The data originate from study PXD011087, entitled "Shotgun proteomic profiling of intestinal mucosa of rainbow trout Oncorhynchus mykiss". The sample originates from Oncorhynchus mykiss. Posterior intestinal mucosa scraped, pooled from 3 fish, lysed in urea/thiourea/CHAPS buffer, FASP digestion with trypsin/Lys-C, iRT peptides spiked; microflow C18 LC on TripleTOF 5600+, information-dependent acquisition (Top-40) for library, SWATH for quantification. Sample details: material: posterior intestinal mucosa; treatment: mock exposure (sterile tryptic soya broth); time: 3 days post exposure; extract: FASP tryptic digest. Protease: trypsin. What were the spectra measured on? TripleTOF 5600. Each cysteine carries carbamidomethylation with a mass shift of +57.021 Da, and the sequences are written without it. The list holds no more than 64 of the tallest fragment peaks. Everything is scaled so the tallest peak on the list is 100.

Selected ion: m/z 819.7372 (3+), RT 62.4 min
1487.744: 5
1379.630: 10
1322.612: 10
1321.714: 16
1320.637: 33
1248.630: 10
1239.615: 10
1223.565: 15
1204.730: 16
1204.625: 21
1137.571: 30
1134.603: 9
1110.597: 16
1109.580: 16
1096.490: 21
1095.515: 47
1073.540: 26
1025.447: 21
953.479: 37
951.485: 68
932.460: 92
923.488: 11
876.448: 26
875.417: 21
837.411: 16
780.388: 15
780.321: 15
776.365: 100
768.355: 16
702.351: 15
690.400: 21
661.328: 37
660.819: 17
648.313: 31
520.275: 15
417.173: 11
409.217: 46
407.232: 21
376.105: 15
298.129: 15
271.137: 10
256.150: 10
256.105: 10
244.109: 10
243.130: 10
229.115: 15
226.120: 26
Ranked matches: {"TGHLVTVEGGWPQYGVGAEICAR": "very likely, 90%"}
Modifications: only the fixed ones
Formula: C108H165N31O33S
Monoisotopic mass: 2456.1907 Da
Mass error: -0.4 ppm
Intensity explained: 57%
Backbone bonds with an ion: 9 of 22
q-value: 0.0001
Residues whose order the peaks leave open: T1-L4, V5-V7, E8-G10, G15-V16, G17-A18, E19-R23
Interpreted peaks:
y5+ 648.313
y7+ 776.365
y9+ 932.460
y10+ 1095.515
y11+ 1223.565
y12+ 1320.637
y12++ 660.819
y16++ 875.417
b4+ 409.217
b10+ 951.485
b11+ 1137.571
b7-H2O+ 690.400
b9-H2O+ 876.448
a10+ 923.488
int. PQ 226.120
int. VE 229.115
int. EI 243.130
int. GW 244.109